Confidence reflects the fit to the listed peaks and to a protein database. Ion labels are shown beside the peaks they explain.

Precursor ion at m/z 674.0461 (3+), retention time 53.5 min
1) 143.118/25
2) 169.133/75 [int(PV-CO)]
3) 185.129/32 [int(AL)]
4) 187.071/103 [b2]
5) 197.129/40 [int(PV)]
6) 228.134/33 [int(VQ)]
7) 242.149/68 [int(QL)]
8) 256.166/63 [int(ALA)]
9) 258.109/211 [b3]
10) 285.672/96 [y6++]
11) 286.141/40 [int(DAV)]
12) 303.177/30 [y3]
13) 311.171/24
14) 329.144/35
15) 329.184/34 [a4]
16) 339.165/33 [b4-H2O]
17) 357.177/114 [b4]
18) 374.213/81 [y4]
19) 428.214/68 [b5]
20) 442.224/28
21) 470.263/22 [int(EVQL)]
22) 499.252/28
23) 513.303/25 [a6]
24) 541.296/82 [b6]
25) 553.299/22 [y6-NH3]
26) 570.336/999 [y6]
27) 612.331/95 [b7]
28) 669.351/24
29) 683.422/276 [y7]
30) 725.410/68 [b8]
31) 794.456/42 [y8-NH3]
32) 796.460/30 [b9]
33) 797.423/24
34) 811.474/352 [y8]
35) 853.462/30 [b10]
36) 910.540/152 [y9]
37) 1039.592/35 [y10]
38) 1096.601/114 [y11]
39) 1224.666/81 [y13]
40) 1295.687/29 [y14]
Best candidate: ADAVALALAGAGEVQLPVAGAR, probability 99%
Mods: none
Calculated monoisotopic mass: 2019.1113 Da
Error: +2.6 ppm
Matched intensity: 95%
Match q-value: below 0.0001
Protein match: 6-phosphogluconolactonase (pgl, A0A9R0U877)
Residues: 212-233
Organism: Amycolatopsis mediterranei
Stretches of unproven order: A1-D2, P17-V18, G20-R22

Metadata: The sample comes from Amycolatopsis mediterranei S699. Experimental condition: material: cells. The digestion used trypsin. Acquired on Q Exactive.